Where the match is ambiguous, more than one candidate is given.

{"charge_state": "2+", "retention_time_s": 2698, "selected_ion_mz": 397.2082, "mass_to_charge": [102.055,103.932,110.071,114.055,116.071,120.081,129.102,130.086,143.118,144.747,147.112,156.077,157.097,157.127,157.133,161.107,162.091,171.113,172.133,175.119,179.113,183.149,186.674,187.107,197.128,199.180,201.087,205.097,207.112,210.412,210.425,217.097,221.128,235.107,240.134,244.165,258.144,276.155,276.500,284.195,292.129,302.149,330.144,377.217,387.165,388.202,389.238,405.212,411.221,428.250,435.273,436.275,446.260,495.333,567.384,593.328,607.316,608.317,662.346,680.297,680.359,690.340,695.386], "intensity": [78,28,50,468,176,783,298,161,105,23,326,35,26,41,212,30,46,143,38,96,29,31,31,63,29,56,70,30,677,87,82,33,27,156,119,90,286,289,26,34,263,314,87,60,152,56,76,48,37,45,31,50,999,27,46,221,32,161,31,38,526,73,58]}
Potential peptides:
- [Acetyl]-ASFGLEK (prob. 99%)
Elemental formula: C36H56N8O12
Calculated monoisotopic mass: 792.4018 Da
Intensity explained: 72%
Source protein: Alanine--glyoxylate aminotransferase (LOC116300507, A0A6P8I9I0)
Protein positions: 2-8
Neutral mass: 792.402 Da
Stretches of unproven order: none
Peak labels:
y4: 446.26
imm. F: 120.08
int SF-CO: 207.11
y6: 680.36
b1: 114.06
y1: 147.11
y1-H2O: 129.10
y2: 276.16
y2-H2O: 258.14
int SFG: 292.13
y5: 593.33
y1-NH3: 130.09
int SF: 235.11
b4-H2O: 387.17
int GL: 171.11
int GL-CO: 143.12
b3-H2O: 330.14
imm. E: 102.06
y3: 389.24
b2: 201.09
precursor-H2O(2+): 388.20
int SFGL: 405.21
y4-H2O: 428.25
int SF-H2O: 217.10
y6-H2O: 662.35
int FG: 205.10

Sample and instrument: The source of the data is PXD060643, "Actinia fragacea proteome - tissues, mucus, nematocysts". The sample analysed here came from Actinia fragacea. Sample conditions: extract: SDT buffer protein extract, trypsin digest. Digestion was done with trypsin. MS used: Q Exactive HF.